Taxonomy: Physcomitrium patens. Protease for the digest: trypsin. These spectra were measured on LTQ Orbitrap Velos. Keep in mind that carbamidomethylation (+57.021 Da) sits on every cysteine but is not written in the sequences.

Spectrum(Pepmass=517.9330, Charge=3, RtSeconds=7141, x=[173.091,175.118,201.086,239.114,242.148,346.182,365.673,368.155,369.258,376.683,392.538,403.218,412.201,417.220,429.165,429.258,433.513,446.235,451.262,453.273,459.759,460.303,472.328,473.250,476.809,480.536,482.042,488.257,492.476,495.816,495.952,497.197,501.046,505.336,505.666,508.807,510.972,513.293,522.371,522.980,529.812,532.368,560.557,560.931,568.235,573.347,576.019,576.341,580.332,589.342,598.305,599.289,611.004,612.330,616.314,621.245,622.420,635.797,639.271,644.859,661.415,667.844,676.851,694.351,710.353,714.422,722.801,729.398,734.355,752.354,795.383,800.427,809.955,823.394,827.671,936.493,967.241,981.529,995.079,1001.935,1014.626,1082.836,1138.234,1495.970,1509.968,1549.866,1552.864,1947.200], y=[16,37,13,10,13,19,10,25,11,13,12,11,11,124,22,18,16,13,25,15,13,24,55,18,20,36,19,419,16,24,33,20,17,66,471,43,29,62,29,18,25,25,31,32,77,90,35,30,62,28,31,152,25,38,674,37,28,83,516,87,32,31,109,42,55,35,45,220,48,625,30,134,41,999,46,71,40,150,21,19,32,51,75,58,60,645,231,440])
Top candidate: THEEAALAIQAANGR - confident
Elemental formula: C64H106N22O23
Bonds covered: 12 of 14
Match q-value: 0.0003
Observed mass: 1550.777 Da
Order taken from the database: T1-H2, N13-G14
Fragment ions: {"823.394": "b8", "616.314": "y6", "752.354": "b7", "639.271": "b6", "488.257": "y5", "729.398": "y7", "599.289": "y6-NH3", "800.427": "y8", "417.220": "y4", "568.235": "b5", "734.355": "b7-H2O", "175.118": "y1", "368.155": "b3", "497.197": "b4", "346.182": "y3", "173.091": "int. EA-CO", "242.148": "int. IQ", "376.683": "b7^2", "201.086": "int. EA", "412.201": "b8^2", "239.114": "b2"}